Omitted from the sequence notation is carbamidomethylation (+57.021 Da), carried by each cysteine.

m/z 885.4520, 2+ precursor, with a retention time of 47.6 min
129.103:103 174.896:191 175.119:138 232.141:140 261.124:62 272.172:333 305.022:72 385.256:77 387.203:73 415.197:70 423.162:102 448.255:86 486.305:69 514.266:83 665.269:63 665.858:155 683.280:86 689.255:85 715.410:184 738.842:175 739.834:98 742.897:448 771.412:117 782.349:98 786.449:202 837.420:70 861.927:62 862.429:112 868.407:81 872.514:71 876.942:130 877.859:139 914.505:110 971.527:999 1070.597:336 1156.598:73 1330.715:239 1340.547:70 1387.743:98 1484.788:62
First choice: GNGGPGPYVGQAGTATLPR
Estimated probability: 0.99
Next best: nothing close
Formula: C76H120N24O25
Theoretical neutral mass: 1768.8856 Da
Bond coverage: 13 of 18
Order not shown by the fragments: G1-G3, P7-Y8, G13-A15
Explained peaks:
129.103 103 unknown
174.896 191 unknown
175.119 138 y(1)
232.141 140 unknown
261.124 62 PY internal
272.172 333 y(2)
305.022 72 unknown
385.256 77 y(3)
387.203 73 unknown
415.197 70 PGPY internal
423.162 102 b(6)-NH3
448.255 86 unknown
486.305 69 y(4)
514.266 83 PGPYV internal
665.269 63 unknown
665.858 155 y(13) 2+
683.280 86 b(8)-NH3
689.255 85 unknown
715.410 184 y(7)
738.842 175 unknown
739.834 98 unknown
742.897 448 y(15) 2+
771.412 117 y(16) 2+
782.349 98 b(9)-NH3
786.449 202 y(8)
837.420 70 unknown
861.927 62 unknown
862.429 112 unknown
868.407 81 unknown
872.514 71 unknown
876.942 130 prec-NH3 2+
877.859 139 unknown
914.505 110 y(9)
971.527 999 y(10)
1070.597 336 y(11)
1156.598 73 unknown
1330.715 239 y(13)
1340.547 70 unknown
1387.743 98 y(14)
1484.788 62 y(15)

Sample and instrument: The sample derives from Homo sapiens. The sample: material: bladder tissue; method: LC-MS/MS, Q Exactive HF. The technique used to fragment the peptides was HCD.